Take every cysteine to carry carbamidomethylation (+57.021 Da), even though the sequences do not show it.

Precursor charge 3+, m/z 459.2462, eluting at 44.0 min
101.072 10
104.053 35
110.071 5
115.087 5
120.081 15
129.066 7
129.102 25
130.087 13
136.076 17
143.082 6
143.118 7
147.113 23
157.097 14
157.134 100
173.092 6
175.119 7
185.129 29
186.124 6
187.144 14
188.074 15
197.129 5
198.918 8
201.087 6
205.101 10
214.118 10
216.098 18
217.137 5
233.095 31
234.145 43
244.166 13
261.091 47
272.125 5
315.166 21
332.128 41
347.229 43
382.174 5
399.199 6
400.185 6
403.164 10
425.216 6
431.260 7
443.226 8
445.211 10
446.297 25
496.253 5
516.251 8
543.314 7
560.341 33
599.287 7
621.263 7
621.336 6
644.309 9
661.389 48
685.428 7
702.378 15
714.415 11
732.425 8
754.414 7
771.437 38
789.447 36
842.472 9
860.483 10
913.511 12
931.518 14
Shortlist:
1) AIMEAAGATNVLSK (prob. 0.99)
PTMs: none
Theoretical neutral mass: 1374.7177 Da
Precursor error: -0.7 ppm
Explained intensity: 78%
Bonds covered: 11 of 13
Neutral mass: 1374.717 Da
Assigned peaks: 147.113 [y1] | 234.145 [y2] | 347.229 [y3] | 446.297 [y4] | 560.341 [y5] | 661.389 [y6] | 732.425 [y7] | 789.447 [y8] | 860.483 [y9] | 931.518 [y10] | 185.129 [b2] | 445.211 [b4] | 516.251 [b5] | 644.309 [b7] | 129.102 [y1-H2O] | 130.087 [y1-NH3] | 543.314 [y5-NH3] | 714.415 [y7-H2O] | 771.437 [y8-H2O] | 842.472 [y9-H2O] | 913.511 [y10-H2O] | 157.134 [a2] | 101.072 [internal AG-CO] | 115.087 [internal AA-CO] | 129.066 [internal AG] | 143.082 [internal AA] | 173.092 [internal AT] | 186.124 [internal NV-CO] | 201.087 [internal EA] | 214.118 [internal NV] | 216.098 [internal TN] | 233.095 [internal ME-CO] | 261.091 [internal ME] | 272.125 [internal EAA] | 315.166 [internal TNV] | 332.128 [internal MEA] | 403.164 [internal MEAA] | 104.053 [imm M]

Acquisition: Conditions of this sample: organism: Treponema phagedenis; material: cell pellet. The protein sample was treated with trypsin for digestion. Tandem mass spectra were obtained on Q Exactive.